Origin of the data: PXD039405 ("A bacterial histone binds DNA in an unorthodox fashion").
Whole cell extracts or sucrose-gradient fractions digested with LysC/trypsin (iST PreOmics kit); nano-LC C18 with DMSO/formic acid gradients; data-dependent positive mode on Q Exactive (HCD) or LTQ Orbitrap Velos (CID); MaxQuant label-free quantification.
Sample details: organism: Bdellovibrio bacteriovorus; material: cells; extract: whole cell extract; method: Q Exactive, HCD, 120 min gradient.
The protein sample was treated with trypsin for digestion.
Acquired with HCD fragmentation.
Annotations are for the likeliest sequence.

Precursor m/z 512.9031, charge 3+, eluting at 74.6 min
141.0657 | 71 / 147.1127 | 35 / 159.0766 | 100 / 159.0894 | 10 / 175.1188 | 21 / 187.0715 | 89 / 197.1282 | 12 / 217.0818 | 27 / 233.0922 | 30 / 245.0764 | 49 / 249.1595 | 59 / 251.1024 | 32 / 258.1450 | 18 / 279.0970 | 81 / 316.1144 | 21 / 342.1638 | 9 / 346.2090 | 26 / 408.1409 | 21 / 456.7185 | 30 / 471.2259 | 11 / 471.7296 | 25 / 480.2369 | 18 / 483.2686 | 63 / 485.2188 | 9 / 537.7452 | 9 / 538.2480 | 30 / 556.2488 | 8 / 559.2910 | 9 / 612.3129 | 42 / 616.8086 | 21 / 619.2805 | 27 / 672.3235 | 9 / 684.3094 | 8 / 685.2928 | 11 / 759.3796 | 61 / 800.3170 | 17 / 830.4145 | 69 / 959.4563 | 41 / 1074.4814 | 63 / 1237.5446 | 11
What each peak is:
mz,ion
147.1127,y1
159.0766,a2
187.0715,b2
217.0818,int DE-CO
245.0764,int DE
251.1024,int YD-CO
258.1450,y2-NH3
279.0970,int YD
316.1144,int DEA
346.2090,y3
408.1409,int YDE
471.2259,y8-H2O^2
480.2369,y8^2
483.2686,y4
537.7452,y9^2
612.3129,y5
619.2805,y10^2
759.3796,y6
830.4145,y7
959.4563,y8
1074.4814,y9
1237.5446,y10
Possible identities: {"GEIYDEAFEHAQK": "99%"}
PTMs: none | Molecular formula: C68H97N17O24 | Monoisotopic mass: 1535.6892 Da | Intensity explained: 70% | Bonds covered: 10 of 12 | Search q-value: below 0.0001 | Precursor neutral mass: 1535.687 Da